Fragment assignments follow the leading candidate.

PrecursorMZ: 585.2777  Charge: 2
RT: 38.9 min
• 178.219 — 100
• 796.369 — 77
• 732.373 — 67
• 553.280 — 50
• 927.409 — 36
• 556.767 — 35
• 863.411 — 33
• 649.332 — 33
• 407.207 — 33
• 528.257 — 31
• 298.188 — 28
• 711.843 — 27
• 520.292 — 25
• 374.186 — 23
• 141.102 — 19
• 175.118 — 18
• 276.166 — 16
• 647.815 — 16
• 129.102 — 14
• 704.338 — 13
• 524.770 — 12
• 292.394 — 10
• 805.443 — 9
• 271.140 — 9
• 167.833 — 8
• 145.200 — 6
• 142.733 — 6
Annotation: y1 +R = 175.118 | y2 +T = 276.166 | y3 +M = 407.207 | y4 +I = 520.292 | y5 +E = 649.332 | y6 +M[+15.9949] = 796.369 | y7 +M = 927.409 | b2 +K[+114.0429]M = 374.186 | y6-CH4SO = 732.373 | y7-CH4SO = 863.411 | precursor-CH4SO^2 = 553.280
Best candidate: K[+114.0429]MM[+15.9949]EIMTR - 99%
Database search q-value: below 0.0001 | Protein match: Small ribosomal subunit protein eS1 (RPS3A, P61247) | Species: Homo sapiens

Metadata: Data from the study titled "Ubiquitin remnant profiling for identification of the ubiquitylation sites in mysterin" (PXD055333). Sample origin: Homo sapiens. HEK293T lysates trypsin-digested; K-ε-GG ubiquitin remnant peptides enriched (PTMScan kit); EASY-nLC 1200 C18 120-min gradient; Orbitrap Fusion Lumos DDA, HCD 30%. Recorded for this sample: strain: HEK293T; material: cells; genotype: mysterin wild type overexpression; extract: K-ε-GG ubiquitin remnant peptide enrichment. Proteins were digested with trypsin. Recorded with HCD fragmentation (instrument: Orbitrap Fusion Lumos).